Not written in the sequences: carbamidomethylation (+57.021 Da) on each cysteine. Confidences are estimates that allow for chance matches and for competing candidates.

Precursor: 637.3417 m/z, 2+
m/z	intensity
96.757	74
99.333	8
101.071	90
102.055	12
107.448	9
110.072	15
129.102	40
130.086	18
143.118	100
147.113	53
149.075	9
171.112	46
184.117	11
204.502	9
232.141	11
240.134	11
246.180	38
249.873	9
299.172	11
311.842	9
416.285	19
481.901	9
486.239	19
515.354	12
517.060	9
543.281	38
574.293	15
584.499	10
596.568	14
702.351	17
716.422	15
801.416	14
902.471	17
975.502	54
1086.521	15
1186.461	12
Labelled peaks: Imm-Q at 101.071, y1-18 at 129.102, y1-17 at 130.086, a2 at 143.118, y1 at 147.113, b2 at 171.112, y2 at 246.180, b3 at 299.172, y4 at 416.285, y5 at 515.354, y11-18^2+ at 543.281, y7 at 716.422, y10 at 975.502
ID: AVQGSDSNVGIVK (prob. 99%)
Molecular formula: C53H92N16O20
Theoretical neutral mass: 1272.6674 Da
Error: +1.2 ppm
Share of listed intensity explained: 61%
Cleavages seen: 7 of 12
Observed mass: 1272.669 Da
Apparently also in the isolation window: GDEATVQLNDGR (2+, m/z 637.80): y2 at 232.141, y5 at 574.293, y6 at 702.351, y7 at 801.416, y8 at 902.471

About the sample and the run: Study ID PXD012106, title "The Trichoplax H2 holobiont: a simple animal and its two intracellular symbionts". The origin of the sample is Trichoplax sp. H2. Experimental condition: material: whole animals. Digestion enzyme: trypsin. Measured on Q Exactive (HCD).